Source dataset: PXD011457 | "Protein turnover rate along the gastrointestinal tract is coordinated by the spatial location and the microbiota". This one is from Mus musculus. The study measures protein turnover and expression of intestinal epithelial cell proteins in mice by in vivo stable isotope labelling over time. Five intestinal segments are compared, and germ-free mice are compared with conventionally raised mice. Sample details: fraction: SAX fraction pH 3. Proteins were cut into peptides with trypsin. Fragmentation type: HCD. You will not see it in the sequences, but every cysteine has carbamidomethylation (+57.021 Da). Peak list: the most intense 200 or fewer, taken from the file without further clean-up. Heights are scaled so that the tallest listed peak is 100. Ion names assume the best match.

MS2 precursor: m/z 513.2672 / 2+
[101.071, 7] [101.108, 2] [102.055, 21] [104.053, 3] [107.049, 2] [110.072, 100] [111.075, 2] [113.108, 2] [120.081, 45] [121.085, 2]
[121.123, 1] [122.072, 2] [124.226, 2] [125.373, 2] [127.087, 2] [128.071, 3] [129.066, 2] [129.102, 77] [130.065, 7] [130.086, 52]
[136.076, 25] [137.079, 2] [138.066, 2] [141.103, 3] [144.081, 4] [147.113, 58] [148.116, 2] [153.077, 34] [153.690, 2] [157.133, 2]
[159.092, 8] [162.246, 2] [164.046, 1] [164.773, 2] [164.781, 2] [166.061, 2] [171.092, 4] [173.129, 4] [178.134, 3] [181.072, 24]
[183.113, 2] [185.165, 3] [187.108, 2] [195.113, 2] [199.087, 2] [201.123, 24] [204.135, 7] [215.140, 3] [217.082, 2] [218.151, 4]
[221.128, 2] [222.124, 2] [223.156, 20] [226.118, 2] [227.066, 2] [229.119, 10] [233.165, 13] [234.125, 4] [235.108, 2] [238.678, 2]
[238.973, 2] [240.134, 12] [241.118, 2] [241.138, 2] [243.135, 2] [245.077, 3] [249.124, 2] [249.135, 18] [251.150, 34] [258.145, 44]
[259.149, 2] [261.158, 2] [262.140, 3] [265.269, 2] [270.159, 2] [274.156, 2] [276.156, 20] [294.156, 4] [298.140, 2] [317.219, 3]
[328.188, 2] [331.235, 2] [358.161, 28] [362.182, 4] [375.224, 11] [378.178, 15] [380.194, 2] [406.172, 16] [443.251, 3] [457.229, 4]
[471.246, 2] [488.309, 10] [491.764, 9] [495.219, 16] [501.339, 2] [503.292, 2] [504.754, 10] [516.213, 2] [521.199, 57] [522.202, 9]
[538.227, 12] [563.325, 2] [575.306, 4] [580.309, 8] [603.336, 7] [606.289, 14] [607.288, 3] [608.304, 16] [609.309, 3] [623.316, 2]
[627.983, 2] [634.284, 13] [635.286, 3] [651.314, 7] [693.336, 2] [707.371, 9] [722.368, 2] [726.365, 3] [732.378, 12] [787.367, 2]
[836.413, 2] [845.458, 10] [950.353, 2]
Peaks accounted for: 147.113 -> y1, 276.156 -> y2, 375.224 -> y3, 488.309 -> y4, 603.336 -> y5, 732.378 -> y6, 845.458 -> y7, 181.072 -> b1, 294.156 -> b2, 538.227 -> b4, 651.314 -> b5, 129.102 -> y1-H2O, 130.086 -> y1-NH3, 258.145 -> y2-H2O, 153.077 -> a1, 623.316 -> a5, 504.754 -> prec-NH3++, 328.188 -> int(DIV), 358.161 -> int(LED), 457.229 -> int(EDIV), 471.246 -> int(LEDI), 101.108 -> imm(K), 102.055 -> imm(E), 110.072 -> imm(H), 111.075 -> imm(H) M+1, 148.116 -> y1 M+1, 259.149 -> y2-H2O M+1
Ranked matches:
#1 (carb)-HLEDIVEK	90%
Calculated monoisotopic mass: 1024.5189 Da | Precursor mass error: +0.9 ppm | Intensity explained: 49% | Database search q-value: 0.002 | Order not shown by the fragments: none